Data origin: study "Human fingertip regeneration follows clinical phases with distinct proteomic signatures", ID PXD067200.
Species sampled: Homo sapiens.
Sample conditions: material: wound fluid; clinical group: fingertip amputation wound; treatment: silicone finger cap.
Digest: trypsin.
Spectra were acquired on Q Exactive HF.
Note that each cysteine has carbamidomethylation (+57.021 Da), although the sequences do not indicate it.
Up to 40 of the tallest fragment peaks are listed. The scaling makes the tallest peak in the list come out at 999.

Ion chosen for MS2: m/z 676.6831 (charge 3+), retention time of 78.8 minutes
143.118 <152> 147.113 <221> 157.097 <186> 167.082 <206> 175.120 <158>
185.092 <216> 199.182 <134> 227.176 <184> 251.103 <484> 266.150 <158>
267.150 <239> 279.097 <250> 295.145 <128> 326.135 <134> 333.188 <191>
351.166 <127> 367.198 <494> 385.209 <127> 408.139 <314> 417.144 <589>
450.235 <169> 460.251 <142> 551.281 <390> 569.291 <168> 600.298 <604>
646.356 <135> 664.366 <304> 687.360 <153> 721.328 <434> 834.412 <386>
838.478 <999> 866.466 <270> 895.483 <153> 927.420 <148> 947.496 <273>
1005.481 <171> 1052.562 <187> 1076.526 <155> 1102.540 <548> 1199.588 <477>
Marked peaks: 147.113 y1 | 460.251 y4 | 1005.481 y9 | 1102.540 y10 | 1199.588 y11 | 600.298 y11++ | 185.092 b2 | 569.291 b6 | 167.082 b2-H2O | 351.166 b4-H2O | 450.235 b5-H2O | 551.281 b6-H2O | 664.366 b7-H2O | 157.097 a2 | 385.209 internal PSVT
Sequence: (+42.01)-AAPSVTLFPPSSEELQANK
Conf.: 0.35
Not ruled out: another sequence or form, 0.65
Observed mass: 2027.027 Da